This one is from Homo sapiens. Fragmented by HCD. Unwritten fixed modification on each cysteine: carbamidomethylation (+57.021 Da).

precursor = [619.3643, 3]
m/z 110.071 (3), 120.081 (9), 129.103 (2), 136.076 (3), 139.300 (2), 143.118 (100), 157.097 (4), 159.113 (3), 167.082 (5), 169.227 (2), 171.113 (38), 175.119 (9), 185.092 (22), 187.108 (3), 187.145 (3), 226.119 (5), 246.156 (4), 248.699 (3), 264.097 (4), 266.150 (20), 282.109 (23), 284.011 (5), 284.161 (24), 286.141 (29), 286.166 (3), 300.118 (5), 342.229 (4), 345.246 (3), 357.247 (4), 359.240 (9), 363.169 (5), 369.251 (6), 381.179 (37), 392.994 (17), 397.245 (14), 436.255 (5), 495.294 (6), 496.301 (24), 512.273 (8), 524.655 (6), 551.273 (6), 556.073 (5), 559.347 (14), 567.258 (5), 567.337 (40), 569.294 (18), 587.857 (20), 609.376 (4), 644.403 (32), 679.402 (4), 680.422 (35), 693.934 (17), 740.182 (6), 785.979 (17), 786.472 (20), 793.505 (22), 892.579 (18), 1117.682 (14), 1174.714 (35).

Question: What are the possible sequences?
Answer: GIDPSVIGPQVLLAHLAR (firm)

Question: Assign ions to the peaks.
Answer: {"y1 +R": 175.119, "y2 +A": 246.156, "y3 +L": 359.240, "y4 +H": 496.301, "y5 +A": 567.337, "y6 +L": 680.422, "y7 +L": 793.505, "y8 +V": 892.579, "y10 +PQ": 1117.682, "y10 2+": 559.347, "y11 +G": 1174.714, "y11 2+": 587.857, "y12 2+ +I": 644.403, "y13 2+ +V": 693.934, "y15 2+ +PS": 785.979, "b2 +GI": 171.113, "b3 +D": 286.141, "b6 +PSV": 569.294, "a2": 143.118, "int. PS-CO": 157.097, "int. SV-CO": 159.113, "int. PS-H2O": 167.082, "int. PS": 185.092, "int. SV": 187.108, "int. PQ": 226.119, "int. PSV-H2O": 266.150, "int. DPS-H2O": 282.109, "int. PSV": 284.161, "int. DPS": 300.118, "int. PSVI": 397.245, "immonium H": 110.071}

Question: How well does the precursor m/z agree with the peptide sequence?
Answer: Theoretical m/z = 619.3633, thus error = +1.7 ppm.

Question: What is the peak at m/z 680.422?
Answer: The ion y6 accounts for m/z 680.422: the last 6 residues (LAHLAR), charge 1+.